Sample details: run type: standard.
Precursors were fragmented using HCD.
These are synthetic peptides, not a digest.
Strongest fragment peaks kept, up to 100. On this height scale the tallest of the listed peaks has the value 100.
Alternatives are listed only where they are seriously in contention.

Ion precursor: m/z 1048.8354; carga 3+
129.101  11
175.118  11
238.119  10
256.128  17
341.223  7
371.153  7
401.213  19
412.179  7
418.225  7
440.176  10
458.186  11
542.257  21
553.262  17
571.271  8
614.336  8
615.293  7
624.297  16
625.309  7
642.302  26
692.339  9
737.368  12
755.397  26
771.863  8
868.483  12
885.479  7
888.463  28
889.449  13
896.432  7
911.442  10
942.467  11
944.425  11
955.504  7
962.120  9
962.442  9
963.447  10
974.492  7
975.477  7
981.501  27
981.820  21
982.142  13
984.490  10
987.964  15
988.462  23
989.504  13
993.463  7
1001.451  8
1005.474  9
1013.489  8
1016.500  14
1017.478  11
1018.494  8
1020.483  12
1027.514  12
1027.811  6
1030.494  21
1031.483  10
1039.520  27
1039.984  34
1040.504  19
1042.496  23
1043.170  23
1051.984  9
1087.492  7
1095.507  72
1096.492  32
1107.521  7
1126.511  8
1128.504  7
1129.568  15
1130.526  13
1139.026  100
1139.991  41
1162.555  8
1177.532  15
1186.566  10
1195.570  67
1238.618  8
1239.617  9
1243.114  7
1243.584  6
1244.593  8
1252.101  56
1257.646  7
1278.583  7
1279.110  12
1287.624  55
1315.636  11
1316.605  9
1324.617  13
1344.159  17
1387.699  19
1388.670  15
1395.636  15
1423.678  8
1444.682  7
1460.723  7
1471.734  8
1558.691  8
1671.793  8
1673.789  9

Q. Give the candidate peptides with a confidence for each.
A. DSPASLALISSQSSENLEADSVC(cam)KIHEEK (98%)

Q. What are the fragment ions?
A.
542.26 y4
1129.57 y9
1244.59 y10
1315.64 y11
1444.68 y12
1671.79 y14
944.43 y16^2
987.96 y17^2
1051.98 y18^2
1095.51 y19^2
1139.03 y20^2
1195.57 y21^2
1252.10 y22^2
1287.62 y23^2
1344.16 y24^2
1387.70 y25^2
1471.73 y27^2
371.15 b4
458.19 b5
571.27 b6
642.30 b7
755.40 b8
868.48 b9
955.50 b10
1257.65 b13
129.10 y1-H2O
1130.53 y20-NH3^2
1186.57 y21-H2O^2
1243.11 y22-H2O^2
1243.58 y22-NH3^2
1279.11 y23-NH3^2
440.18 b5-H2O
553.26 b6-H2O
624.30 b7-H2O
1239.62 b13-H2O
1043.17 precursor-NH3^3
238.12 internal SPA-H2O
256.13 internal SPA
988.46 y17^2 iso1